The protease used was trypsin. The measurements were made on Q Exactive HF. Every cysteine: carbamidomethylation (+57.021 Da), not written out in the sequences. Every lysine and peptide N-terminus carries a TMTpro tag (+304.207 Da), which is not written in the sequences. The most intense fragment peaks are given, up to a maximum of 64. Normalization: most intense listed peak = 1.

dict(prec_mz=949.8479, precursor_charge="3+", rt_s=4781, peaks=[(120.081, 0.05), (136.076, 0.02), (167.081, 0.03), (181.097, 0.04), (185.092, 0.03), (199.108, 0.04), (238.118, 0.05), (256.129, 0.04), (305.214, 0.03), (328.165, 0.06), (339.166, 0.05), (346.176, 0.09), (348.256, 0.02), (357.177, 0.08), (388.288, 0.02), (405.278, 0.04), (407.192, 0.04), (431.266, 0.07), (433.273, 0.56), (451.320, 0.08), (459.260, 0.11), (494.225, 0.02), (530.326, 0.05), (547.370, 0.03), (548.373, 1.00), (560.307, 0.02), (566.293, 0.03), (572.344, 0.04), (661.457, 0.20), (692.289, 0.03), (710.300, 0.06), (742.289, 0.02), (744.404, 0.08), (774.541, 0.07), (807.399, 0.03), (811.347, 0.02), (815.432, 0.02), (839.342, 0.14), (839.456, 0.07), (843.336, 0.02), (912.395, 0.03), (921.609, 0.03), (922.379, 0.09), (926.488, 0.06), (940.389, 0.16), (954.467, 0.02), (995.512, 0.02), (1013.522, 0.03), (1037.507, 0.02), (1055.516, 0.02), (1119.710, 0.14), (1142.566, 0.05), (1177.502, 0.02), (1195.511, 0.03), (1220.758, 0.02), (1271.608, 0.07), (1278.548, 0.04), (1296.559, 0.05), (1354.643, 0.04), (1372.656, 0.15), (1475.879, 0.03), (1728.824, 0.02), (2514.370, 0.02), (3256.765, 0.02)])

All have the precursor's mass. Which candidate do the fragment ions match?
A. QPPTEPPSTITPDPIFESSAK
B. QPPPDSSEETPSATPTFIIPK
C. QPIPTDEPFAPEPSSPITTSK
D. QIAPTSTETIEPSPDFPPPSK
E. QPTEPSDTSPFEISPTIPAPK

B. Count of matched b and y ions: 3 for A, 17 for B, 3 for C, 2 for D and 4 for E.

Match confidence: 99%
Assignments: y2 (548.373); b1 (433.273); y3 (661.457); b10 (1372.656); y7 (1119.710); internal PTFI (459.260); internal PTF (346.176); y1 (451.320); internal TPSA (357.177); b9 (1271.608); y4 (774.541); b5 (839.456); internal PTF-H2O (328.165); b6 (926.488); imm(F) (120.081); b2 (530.326); b8 (1142.566); internal PSA-H2O (238.118); internal PSA (256.129); a1 (405.278); internal PPPD (407.192); internal TP (199.108); internal PTFII (572.344); internal TP-H2O (181.097); b10-H2O (1354.643); intact tag (305.214); y5 (921.609); internal PS (185.092); internal PS-H2O (167.081); b7 (1013.522); y11 (1475.879); b14 (1728.824); b7-H2O (995.512); y8 (1220.758); internal PPPDS (494.225)